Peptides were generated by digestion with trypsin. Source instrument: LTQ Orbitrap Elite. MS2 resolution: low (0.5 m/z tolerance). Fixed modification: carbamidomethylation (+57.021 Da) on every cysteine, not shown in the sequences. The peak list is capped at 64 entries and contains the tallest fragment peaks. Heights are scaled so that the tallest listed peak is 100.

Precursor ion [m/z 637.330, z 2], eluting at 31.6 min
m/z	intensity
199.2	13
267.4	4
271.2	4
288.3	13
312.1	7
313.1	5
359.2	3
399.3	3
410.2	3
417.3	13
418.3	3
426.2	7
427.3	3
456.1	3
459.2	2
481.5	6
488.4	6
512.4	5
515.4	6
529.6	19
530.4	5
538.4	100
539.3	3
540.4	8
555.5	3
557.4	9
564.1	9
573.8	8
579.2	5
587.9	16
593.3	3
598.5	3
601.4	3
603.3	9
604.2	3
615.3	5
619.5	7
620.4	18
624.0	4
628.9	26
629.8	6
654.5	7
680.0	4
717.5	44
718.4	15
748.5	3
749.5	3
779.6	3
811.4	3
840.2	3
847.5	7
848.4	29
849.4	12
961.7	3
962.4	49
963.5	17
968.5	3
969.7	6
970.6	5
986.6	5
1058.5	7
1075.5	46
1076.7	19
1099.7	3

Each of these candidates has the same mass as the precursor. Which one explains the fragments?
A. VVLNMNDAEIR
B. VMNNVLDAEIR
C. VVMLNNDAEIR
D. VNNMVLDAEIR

The answer is A. b and y ions with a match: 18 for A, 8 for B, 13 for C and 9 for D.

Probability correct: 99%
Peak identities: 199.2 [b(2)], 271.2 [y(2)-NH3], 288.3 [y(2)], 359.2 [y(6)^2+], 399.3 [y(3)-H2O], 417.3 [y(3)], 418.3 [y(3) isotope], 426.2 [b(4)], 488.4 [y(4)], 538.4 [y(9)^2+], 557.4 [b(5)], 587.9 [y(10)^2+], 603.3 [y(5)], 604.2 [y(5) isotope], 717.5 [y(6)], 718.4 [y(6) isotope], 848.4 [y(7)], 849.4 [y(7) isotope], 962.4 [y(8)], 963.5 [y(8) isotope], 968.5 [b(9)-H2O], 986.6 [b(9)], 1058.5 [y(9)-NH3], 1075.5 [y(9)], 1076.7 [y(9) isotope], 1099.7 [b(10)]